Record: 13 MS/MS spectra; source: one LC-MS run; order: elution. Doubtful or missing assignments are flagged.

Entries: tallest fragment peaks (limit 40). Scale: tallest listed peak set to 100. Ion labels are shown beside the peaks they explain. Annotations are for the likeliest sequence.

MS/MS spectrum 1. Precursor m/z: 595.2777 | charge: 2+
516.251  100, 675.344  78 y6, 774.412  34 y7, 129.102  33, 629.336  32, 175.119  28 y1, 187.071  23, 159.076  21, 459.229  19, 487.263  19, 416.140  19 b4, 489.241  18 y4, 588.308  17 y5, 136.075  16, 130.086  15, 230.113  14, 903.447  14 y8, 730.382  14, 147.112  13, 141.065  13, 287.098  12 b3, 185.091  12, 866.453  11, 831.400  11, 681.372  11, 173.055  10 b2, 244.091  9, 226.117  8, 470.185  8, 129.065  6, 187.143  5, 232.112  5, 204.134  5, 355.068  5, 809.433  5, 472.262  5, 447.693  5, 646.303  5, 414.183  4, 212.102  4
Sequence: N[Deamidated]GNEVSVQADR
P(correct): 0.98
Could also be: none close
Calculated monoisotopic mass: 1188.5371 Da
Backbone bonds with an ion: 7 of 10
Neutral mass: 1188.541 Da

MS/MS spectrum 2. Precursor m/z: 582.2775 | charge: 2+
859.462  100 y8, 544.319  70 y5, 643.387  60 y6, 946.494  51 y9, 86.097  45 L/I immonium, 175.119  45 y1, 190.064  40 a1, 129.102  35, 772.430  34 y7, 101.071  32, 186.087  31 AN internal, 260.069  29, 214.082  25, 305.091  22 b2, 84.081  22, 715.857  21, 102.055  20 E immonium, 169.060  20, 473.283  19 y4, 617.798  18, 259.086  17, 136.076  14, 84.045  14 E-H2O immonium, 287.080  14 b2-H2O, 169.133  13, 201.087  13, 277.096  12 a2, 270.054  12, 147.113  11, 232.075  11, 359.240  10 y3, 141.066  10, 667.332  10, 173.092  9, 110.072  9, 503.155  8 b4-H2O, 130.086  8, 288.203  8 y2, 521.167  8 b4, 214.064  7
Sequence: [Carbamidomethyl]-C[Carbamidomethyl]SSEVANAIR
P(correct): 0.90
Could also be: none close
Calculated monoisotopic mass: 1162.5401 Da
Backbone bonds with an ion: 9 of 9
Neutral mass: 1162.540 Da

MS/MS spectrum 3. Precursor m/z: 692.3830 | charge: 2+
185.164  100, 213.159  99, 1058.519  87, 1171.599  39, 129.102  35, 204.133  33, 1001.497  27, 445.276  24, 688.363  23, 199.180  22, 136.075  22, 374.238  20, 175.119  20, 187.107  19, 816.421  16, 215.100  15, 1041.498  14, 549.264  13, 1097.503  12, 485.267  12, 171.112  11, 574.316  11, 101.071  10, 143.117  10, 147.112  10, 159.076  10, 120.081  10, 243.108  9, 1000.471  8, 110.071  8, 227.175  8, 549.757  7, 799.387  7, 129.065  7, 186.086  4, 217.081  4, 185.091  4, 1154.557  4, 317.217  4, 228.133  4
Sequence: unidentified
Neutral mass: 1382.751 Da

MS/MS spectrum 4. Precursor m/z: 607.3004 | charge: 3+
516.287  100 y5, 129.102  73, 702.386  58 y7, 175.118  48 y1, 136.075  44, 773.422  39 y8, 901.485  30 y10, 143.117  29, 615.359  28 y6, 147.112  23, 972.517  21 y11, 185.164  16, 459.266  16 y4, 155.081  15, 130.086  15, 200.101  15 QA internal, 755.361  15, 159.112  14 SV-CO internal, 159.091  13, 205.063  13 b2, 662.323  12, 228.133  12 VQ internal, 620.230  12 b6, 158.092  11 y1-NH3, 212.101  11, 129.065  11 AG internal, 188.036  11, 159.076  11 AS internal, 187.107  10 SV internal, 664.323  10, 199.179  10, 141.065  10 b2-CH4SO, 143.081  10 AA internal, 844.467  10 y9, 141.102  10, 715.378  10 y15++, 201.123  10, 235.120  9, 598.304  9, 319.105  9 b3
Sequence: GM[Oxidation]NATEVQAGAASVGANVR as its M+1 isotope
P(correct): 0.99
Could also be: none close
Calculated monoisotopic mass: 1817.8690 Da
Backbone bonds with an ion: 13 of 18
Neutral mass: 1818.879 Da (M+1 peak)

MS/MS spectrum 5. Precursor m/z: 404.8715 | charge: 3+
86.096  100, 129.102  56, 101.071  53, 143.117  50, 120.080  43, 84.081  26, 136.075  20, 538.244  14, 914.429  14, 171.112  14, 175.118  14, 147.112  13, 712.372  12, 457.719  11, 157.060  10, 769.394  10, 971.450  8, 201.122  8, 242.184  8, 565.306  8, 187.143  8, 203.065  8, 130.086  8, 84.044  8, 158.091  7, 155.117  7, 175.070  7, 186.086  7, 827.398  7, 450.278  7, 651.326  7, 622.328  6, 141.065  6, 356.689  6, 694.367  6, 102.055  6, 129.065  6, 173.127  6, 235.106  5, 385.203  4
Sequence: unassigned
Neutral mass: 1211.593 Da

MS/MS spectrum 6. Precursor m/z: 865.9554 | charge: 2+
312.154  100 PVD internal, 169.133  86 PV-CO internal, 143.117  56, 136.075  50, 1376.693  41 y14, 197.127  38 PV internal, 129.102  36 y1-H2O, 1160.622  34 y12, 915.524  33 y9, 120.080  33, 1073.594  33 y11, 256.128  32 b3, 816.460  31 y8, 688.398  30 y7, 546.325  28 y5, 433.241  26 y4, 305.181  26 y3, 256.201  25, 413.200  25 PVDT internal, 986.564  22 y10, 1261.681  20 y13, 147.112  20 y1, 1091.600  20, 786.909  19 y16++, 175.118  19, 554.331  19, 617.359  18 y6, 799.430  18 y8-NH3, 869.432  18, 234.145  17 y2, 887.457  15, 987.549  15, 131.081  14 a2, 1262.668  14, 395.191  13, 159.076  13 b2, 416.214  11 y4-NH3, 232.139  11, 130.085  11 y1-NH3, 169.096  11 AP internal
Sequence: SAPVDTSSAVQAALQASK
P(correct): 0.90
Could also be: none close
Calculated monoisotopic mass: 1729.8846 Da
Backbone bonds with an ion: 16 of 17
Neutral mass: 1729.896 Da

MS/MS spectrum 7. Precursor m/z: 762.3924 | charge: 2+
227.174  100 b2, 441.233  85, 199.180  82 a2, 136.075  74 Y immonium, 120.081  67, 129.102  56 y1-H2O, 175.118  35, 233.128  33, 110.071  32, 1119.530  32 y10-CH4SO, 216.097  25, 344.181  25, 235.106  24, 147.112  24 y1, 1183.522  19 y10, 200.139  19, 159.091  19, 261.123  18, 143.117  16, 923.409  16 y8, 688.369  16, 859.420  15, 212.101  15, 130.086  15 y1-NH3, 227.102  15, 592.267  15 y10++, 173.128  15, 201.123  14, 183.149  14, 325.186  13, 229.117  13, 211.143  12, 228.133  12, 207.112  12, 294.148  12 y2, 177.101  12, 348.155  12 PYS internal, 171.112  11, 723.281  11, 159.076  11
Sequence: LIIPYSLAENDM[Oxidation]K as its M+1 isotope
P(correct): 0.60
Could also be: none close
Neutral mass: 1522.770 Da (M+1 peak)

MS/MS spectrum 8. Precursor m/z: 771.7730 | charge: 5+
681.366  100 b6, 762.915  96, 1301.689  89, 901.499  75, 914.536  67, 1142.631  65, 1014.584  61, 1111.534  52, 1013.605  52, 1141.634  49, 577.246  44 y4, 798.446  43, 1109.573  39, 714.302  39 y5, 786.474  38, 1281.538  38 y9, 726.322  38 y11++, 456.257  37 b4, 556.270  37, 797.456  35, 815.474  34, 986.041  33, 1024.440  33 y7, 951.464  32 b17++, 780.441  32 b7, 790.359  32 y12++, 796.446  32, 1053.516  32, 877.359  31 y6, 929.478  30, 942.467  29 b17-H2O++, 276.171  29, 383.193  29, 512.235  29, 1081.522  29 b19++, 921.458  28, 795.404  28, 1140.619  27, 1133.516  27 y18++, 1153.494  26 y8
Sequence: ALRDPQVNSDLLEHPDTPYLQAVQEFYHNC[Carbamidomethyl]QR as its M+1 isotope
P(correct): 0.90
Could also be: none close
Calculated monoisotopic mass: 3852.8278 Da
Backbone bonds with an ion: 14 of 31
Neutral mass: 3853.829 Da (M+1 peak)

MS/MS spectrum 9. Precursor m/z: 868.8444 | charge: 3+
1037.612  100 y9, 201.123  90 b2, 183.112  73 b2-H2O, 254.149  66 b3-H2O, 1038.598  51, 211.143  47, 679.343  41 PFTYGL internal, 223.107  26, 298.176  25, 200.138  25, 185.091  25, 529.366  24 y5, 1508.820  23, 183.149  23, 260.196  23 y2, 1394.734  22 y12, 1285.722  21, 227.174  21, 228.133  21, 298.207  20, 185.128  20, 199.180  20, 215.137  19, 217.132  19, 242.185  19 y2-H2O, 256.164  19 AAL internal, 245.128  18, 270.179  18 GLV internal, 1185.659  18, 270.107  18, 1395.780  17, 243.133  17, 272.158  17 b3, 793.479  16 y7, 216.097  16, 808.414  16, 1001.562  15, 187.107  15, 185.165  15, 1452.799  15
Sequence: VTASQAALLLKLDIEPFTYGLVLK as its M+1 isotope
P(correct): 0.90
Could also be: none close
Calculated monoisotopic mass: 2602.4986 Da
Backbone bonds with an ion: 7 of 23
Neutral mass: 2603.511 Da (M+1 peak)

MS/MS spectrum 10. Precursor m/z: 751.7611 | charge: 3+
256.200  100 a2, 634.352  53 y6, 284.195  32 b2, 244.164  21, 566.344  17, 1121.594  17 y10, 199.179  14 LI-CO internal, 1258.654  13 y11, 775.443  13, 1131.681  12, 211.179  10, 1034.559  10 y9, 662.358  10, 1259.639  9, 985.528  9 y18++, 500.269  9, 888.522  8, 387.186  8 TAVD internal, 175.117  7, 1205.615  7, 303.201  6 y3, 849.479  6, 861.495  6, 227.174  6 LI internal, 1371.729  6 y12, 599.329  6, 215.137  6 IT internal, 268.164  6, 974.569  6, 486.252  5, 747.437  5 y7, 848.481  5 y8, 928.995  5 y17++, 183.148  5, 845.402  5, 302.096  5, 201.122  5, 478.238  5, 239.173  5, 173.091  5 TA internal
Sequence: [Carbamidomethyl]-LLITAVDVLHSWTIPSFGVK
P(correct): 0.65
Could also be: none close
Neutral mass: 2252.261 Da

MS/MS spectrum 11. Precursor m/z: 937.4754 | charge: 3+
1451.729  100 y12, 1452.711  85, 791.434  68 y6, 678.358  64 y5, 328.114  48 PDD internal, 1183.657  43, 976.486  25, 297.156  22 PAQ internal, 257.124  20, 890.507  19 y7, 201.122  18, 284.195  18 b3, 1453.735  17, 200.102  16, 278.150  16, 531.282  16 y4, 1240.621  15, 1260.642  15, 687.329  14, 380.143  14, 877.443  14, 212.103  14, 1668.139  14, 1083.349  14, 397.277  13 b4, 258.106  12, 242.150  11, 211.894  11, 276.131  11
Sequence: VALLVC[Carbamidomethyl]PAQFC[Carbamidomethyl]VPDDYAVLFENLR as its M+1 isotope
P(correct): 0.90
Could also be: none close
Calculated monoisotopic mass: 2808.3979 Da
Backbone bonds with an ion: 7 of 23
Neutral mass: 2809.404 Da (M+1 peak)

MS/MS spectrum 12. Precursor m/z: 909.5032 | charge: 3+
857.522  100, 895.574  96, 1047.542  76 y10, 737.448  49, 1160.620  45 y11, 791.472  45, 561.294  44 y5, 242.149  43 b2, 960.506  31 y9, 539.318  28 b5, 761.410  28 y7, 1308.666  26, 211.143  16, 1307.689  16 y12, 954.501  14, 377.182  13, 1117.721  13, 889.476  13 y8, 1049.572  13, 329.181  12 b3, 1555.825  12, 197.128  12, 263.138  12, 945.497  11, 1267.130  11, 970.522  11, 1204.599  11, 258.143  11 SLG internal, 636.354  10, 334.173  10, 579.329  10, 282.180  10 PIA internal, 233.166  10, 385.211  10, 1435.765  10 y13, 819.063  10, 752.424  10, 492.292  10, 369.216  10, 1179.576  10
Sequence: LQSPIPIASAALQQFISAQSLGLSER as its M+1 isotope
P(correct): 0.90
Could also be: none close
Calculated monoisotopic mass: 2724.4810 Da
Backbone bonds with an ion: 11 of 25
Neutral mass: 2725.488 Da (M+1 peak)

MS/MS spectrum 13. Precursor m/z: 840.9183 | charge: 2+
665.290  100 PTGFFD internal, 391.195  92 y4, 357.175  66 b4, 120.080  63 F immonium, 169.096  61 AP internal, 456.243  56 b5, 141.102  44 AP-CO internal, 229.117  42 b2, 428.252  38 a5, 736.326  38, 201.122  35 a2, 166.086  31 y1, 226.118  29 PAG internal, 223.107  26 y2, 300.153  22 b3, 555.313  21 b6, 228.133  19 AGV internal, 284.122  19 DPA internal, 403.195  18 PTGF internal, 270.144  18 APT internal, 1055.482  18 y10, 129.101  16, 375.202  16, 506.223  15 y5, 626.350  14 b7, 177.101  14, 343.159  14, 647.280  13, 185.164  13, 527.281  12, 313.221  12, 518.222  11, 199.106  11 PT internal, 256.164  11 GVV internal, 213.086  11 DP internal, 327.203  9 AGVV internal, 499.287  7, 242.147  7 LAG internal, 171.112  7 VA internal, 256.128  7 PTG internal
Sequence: DLAGVVAPTGFFDPAGF
P(correct): 0.99
Could also be: none close
Calculated monoisotopic mass: 1679.8195 Da
Backbone bonds with an ion: 10 of 16
Neutral mass: 1679.822 Da

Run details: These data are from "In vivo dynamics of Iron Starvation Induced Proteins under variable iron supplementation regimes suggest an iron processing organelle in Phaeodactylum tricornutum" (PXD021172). The sample was obtained from Phaeodactylum tricornutum. Experimental condition: material: cells. Enzymatic digestion was performed using trypsin. Data acquired on Q Exactive Plus.